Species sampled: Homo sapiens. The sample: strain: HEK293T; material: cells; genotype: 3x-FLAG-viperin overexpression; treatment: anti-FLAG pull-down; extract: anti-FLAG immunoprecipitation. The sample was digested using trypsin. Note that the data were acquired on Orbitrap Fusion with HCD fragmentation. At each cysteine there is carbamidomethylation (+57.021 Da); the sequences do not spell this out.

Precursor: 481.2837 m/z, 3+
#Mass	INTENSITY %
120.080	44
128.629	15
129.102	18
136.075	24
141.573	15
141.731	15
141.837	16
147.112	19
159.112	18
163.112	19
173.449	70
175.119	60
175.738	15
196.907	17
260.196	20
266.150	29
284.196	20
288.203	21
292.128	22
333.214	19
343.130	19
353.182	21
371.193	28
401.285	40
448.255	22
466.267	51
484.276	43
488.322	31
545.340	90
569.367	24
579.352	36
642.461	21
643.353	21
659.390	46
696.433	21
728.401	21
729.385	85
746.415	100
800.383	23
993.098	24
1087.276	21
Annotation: 746.415 [y7], 545.340 [y5], 729.385 [y7-NH3], 175.119 [y1], 466.267 [b5-H2O], 659.390 [y6], 484.276 [b5], 401.285 [y3], 579.352 [b6-H2O], 488.322 [y4], 371.193 [int PSVS], 288.203 [y2], 728.401 [y7-H2O], 696.433 [b7]
Suggested sequence: LPSVSIVSNGSLIR
How sure: firm, 99%
Mods: none; Elemental formula: C63H112N18O20; Calculated monoisotopic mass: 1440.8300 Da; Mass error: -0.5 ppm; Backbone bonds with an ion: 8 of 13; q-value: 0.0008; Protein: S-adenosylmethionine-dependent nucleotide dehydratase RSAD2 (RSAD2, Q8WXG1); Protein's organism: Homo sapiens; Measured neutral mass: 1440.829 Da; Residues whose order the peaks leave open: L1-S5, I6-V7